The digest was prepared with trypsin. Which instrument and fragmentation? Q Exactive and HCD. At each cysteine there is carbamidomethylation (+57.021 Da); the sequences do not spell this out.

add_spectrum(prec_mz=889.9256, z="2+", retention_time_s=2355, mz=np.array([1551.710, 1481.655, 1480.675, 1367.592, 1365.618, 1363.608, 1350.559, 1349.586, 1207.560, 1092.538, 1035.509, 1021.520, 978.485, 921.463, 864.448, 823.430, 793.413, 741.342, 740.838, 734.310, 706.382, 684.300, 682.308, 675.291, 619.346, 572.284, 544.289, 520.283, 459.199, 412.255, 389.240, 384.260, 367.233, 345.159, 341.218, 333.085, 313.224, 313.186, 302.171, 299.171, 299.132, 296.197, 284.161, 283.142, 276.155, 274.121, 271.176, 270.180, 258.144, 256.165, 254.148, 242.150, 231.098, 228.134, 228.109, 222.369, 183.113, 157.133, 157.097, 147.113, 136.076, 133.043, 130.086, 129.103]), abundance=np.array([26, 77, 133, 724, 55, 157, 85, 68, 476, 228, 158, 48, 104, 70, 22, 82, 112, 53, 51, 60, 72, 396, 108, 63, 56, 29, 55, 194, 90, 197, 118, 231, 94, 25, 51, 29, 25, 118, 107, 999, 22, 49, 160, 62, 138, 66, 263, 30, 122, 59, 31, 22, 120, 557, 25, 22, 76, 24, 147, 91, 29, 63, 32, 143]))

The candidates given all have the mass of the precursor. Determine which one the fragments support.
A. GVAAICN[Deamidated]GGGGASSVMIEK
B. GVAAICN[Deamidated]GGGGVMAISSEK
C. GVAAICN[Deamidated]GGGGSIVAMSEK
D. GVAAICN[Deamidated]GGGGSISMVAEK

It's A: GVAAICN[Deamidated]GGGGASSVMIEK. Matches (b and y ions) = 23 for A, 18 for B, 18 for C and 18 for D.

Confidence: firm
Ions assigned: {"a2": 129.103, "y1-NH3": 130.086, "imm C(cam)": 133.043, "y1": 147.113, "b2": 157.097, "b3": 228.134, "internal-VAA": 242.150, "internal-AAI": 256.165, "y2-H2O": 258.144, "a4": 271.176, "internal-IC": 274.121, "y2": 276.155, "b4": 299.171, "internal-CN[Deamidated]G": 333.085, "internal-AIC": 345.159, "a5": 384.260, "y3": 389.240, "b5": 412.255, "y4": 520.283, "a6": 544.289, "b6": 572.284, "y5": 619.346, "y14-H2O²⁺": 675.291, "y14²⁺": 684.300, "y6": 706.382, "y15²⁺": 740.838, "y15²⁺ iso1": 741.342, "y7": 793.413, "y8": 864.448, "y9": 921.463, "y10": 978.485, "y11": 1035.509, "y12": 1092.538, "y13": 1207.560, "y14-H2O": 1349.586, "y14-NH3": 1350.559, "y14": 1367.592, "y15": 1480.675, "y16": 1551.710}